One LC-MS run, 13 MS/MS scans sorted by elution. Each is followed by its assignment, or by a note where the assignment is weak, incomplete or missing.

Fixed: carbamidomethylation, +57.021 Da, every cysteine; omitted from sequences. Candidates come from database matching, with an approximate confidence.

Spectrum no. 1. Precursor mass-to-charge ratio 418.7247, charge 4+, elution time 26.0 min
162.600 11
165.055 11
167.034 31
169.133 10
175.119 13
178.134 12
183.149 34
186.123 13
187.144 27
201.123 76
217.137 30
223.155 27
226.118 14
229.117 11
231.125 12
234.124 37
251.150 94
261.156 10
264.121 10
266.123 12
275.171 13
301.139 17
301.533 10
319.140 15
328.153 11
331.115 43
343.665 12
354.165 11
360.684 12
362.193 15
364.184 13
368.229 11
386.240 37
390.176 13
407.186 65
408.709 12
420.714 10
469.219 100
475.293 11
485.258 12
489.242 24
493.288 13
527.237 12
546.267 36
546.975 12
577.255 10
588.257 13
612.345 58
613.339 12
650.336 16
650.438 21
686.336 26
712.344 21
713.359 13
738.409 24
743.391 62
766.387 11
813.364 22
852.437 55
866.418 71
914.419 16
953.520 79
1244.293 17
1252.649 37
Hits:
1. LHPHFSPIMHQTVK (0.90)
Monoisotopic mass: 1670.8715 Da; Matched intensity: 28%; Bonds covered: 7 of 13; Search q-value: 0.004; Measured neutral mass: 1670.870 Da
Peak labels: 223.16 -> a2 | 251.15 -> b2 | 408.71 -> b7 2+ | 469.22 -> PHFS internal | 475.29 -> y4 | 485.26 -> b4 | 612.35 -> y5 | 743.39 -> y6 | 953.52 -> y8

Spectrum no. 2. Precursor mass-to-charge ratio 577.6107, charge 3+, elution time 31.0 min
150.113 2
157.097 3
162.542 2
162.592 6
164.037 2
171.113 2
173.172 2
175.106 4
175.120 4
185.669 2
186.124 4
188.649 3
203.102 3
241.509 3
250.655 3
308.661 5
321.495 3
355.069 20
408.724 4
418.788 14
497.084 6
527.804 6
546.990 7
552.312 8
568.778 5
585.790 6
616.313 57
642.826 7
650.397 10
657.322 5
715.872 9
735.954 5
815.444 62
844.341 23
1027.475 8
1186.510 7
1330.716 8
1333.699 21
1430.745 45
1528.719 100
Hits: no reliable match
Measured neutral mass: 1729.810 Da

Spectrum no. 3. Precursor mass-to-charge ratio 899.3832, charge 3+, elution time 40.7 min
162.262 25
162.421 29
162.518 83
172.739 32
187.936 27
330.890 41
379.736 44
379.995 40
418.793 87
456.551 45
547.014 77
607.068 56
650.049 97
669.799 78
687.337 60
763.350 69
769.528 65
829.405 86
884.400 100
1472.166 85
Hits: none found
Measured neutral mass: 2695.128 Da

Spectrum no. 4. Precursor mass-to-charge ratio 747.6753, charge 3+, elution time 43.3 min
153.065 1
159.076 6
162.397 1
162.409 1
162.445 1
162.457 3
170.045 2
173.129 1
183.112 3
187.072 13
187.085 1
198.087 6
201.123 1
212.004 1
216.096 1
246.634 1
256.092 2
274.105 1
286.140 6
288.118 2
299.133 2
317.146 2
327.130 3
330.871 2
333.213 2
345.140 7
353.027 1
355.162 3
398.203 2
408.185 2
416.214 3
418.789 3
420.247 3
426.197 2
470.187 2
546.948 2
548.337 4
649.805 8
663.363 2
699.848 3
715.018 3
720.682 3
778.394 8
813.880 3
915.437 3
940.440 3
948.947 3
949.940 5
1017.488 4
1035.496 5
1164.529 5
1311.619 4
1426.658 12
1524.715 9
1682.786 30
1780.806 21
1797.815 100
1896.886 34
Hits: unknown
Measured neutral mass: 2240.004 Da

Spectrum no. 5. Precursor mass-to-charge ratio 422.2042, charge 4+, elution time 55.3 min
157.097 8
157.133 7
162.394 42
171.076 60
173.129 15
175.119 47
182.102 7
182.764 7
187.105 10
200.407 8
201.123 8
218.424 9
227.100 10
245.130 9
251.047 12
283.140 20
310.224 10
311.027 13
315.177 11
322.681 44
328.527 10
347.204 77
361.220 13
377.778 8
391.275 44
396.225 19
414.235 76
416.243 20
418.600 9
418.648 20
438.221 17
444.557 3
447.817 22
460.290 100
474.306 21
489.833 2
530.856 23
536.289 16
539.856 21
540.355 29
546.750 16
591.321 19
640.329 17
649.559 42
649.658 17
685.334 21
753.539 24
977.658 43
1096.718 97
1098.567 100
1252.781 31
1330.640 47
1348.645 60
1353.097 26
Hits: no reliable match
Measured neutral mass: 1684.788 Da

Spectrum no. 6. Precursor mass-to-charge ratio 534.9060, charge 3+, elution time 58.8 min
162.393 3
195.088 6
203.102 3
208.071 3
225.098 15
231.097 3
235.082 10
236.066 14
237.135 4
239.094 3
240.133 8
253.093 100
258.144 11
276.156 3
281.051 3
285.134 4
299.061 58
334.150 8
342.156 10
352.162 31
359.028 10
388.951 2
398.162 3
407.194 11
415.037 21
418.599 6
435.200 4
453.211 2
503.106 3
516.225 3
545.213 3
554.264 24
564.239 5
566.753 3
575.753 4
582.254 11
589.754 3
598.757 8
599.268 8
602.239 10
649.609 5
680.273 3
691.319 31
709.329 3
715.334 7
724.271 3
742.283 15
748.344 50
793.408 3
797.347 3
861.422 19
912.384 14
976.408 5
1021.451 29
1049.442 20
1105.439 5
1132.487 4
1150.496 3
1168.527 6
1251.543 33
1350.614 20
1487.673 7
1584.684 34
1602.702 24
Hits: no reliable match
Measured neutral mass: 1601.696 Da

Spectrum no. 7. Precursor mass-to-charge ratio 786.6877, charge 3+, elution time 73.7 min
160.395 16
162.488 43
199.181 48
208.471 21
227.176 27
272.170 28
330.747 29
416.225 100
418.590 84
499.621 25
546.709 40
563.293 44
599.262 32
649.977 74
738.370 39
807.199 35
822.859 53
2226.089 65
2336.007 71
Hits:
1. LIES(+79.97)GVQTDDEDGVEKFPSGR (0.40)
2. LIESGVQT(+79.97)DDEDGVEKFPSGR (0.20)
3. something else (0.40)
Measured neutral mass: 2357.041 Da
Peak labels under the best match: 199.18 -> a2 | 227.18 -> b2 | 416.23 -> y4 | 563.29 -> y5

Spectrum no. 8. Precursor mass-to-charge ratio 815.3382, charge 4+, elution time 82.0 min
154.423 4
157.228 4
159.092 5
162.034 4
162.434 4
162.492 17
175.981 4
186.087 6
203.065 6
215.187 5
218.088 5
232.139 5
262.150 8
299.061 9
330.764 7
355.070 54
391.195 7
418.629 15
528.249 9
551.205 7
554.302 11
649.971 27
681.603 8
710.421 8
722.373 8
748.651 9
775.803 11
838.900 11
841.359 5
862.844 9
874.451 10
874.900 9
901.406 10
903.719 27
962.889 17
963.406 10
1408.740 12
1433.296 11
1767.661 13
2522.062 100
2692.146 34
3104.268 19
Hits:
1. DSGQYWPSIYHTVSSPCSCMSYHHESR (0.90)
Monoisotopic mass: 3257.3390 Da; Matched intensity: 33%; Bonds covered: 9 of 26; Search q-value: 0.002; Measured neutral mass: 3257.324 Da
Peak labels: 159.09 -> immonium W | 203.07 -> b2 | 262.15 -> y2 | 391.20 -> y3 | 528.25 -> y4 | 551.21 -> b5 | 775.80 -> y12 2+ | 841.36 -> y21 3+ | 862.84 -> y14 2+ | 962.89 -> y16 2+ | 2522.06 -> y21

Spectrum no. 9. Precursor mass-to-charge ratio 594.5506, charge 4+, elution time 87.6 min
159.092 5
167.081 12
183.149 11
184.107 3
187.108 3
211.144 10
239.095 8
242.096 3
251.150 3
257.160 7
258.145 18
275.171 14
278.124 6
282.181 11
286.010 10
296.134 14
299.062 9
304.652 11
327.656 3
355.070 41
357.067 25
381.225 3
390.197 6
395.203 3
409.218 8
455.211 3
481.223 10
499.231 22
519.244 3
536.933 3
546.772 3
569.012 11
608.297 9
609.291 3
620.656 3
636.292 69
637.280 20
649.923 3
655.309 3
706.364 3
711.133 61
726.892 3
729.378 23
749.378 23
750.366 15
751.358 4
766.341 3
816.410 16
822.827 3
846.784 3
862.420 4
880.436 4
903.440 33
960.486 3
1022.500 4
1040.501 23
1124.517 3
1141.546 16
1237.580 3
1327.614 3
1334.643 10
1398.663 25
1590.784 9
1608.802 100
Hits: none found
Measured neutral mass: 2374.173 Da

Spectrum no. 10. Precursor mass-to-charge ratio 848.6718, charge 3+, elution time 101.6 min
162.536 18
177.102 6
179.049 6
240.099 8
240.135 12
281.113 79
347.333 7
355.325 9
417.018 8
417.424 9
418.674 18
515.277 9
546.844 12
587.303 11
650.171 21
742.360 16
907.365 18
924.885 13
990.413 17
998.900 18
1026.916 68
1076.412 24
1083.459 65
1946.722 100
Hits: no peptide assigned
Measured neutral mass: 2542.994 Da

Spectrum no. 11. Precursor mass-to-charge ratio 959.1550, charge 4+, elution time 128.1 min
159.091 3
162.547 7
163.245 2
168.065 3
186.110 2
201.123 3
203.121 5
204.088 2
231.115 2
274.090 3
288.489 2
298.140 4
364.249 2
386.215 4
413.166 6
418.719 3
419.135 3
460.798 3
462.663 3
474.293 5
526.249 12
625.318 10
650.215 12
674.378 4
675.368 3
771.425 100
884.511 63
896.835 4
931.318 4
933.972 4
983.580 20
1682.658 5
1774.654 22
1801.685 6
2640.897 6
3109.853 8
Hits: no reliable match
Measured neutral mass: 3832.591 Da

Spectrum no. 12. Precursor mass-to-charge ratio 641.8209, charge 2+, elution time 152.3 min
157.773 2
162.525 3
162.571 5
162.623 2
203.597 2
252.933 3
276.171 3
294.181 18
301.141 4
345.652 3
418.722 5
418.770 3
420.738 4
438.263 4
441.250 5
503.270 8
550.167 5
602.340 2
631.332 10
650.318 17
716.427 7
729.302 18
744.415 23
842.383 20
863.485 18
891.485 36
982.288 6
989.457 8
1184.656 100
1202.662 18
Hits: unknown
Measured neutral mass: 1281.627 Da

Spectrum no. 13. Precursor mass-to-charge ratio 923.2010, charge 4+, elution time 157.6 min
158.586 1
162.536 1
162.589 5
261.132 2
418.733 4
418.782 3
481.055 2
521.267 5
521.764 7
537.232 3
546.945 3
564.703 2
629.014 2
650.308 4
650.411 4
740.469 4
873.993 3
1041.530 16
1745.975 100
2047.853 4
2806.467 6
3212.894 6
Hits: no confident match
Measured neutral mass: 3688.775 Da

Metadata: Sample: Carassius carassius. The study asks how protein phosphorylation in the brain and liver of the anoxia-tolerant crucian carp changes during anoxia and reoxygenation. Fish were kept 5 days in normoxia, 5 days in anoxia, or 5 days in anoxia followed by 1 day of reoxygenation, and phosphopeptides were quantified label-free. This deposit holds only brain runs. Digestion of the proteins employed trypsin. The experiment used Q Exactive as its mass spectrometer.